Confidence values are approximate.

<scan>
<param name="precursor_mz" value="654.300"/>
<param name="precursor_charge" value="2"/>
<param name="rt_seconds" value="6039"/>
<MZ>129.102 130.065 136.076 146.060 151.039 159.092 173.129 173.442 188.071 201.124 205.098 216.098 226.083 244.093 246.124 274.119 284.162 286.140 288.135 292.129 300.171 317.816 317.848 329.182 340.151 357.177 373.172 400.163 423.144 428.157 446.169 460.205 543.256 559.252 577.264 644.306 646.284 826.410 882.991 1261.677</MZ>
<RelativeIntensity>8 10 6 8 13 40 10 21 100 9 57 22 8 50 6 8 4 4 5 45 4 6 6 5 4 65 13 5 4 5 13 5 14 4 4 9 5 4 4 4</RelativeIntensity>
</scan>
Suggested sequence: NELWTSLGDSW
Chance of being right: 0.99
Mods: none | Monoisotopic mass: 1306.5830 Da | Intensity explained: 65% | Cleavages seen: 7 of 10 | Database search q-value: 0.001 | Protein: Epidermal growth factor receptor kinase substrate 8-like protein 1 (EPS8L1, Q8TE68) | Residues the ladder does not order: N1-E2, L7-D9
Explained peaks: 159.092 = W immonium, 173.129 = internal-SL-CO, 201.124 = internal-SL, 205.098 = y1, 216.098 = a2, 226.083 = b2-H2O, 244.093 = b2, 274.119 = y2-H2O, 286.140 = internal-LGD, 288.135 = internal-WT, 292.129 = y2, 300.171 = internal-LW, 329.182 = a3, 340.151 = b3-NH3, 357.177 = b3, 373.172 = internal-SLGD, 446.169 = y4-H2O, 543.256 = b4, 559.252 = y5-H2O, 577.264 = y5, 644.306 = b5, 646.284 = y6-H2O, 826.410 = b7-H2O

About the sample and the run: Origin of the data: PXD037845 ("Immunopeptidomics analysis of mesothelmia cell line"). The biological material was derived from Homo sapiens. No digest: the peptides were measured without adding a protease. Analysis was carried out on Orbitrap Fusion.